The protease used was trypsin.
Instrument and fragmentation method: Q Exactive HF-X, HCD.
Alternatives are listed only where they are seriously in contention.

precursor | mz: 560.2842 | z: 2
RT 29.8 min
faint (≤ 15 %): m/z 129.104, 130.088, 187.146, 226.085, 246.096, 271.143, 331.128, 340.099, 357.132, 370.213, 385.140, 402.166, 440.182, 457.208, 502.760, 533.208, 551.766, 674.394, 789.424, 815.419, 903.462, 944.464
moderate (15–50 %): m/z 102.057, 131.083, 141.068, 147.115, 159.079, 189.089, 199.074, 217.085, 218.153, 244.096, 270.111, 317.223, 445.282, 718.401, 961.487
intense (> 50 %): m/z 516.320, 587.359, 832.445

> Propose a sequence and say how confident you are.
ASENMAAQVAK
Confidence: 0.99
Also possible: n/a

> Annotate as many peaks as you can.
- y6, 587.359
- y5, 516.320
- y8, 832.445
- y7, 718.401
- internal EN, 244.096
- E immonium, 102.057
- y2, 218.153
- b2, 159.079
- b3-18, 270.111
- internal SE-28, 189.089
- internal SE, 217.085
- a2, 131.083
- y3, 317.223
- b2-18, 141.068
- y4, 445.282
- y1, 147.115
- internal SE-18, 199.074
- y9, 961.487
- internal AAQ, 271.143
- y1-18, 129.104
- internal SEN, 331.128
- internal EN-18, 226.085
- internal NM, 246.096
- b5, 533.208
- internal AAQV, 370.213
- b4, 402.166
- y8-17, 815.419
- precursor-17^2+, 551.766
- y9-17, 944.464
- y1-17, 130.088
- b4-17, 385.140

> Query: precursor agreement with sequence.
The calculated m/z is 560.2768, so the error is +13.2 ppm.

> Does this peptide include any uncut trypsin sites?
None.

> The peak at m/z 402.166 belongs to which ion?
m/z: 402.166 | Ion: b4 | Description: the first 4 residues (ASEN), charge 1+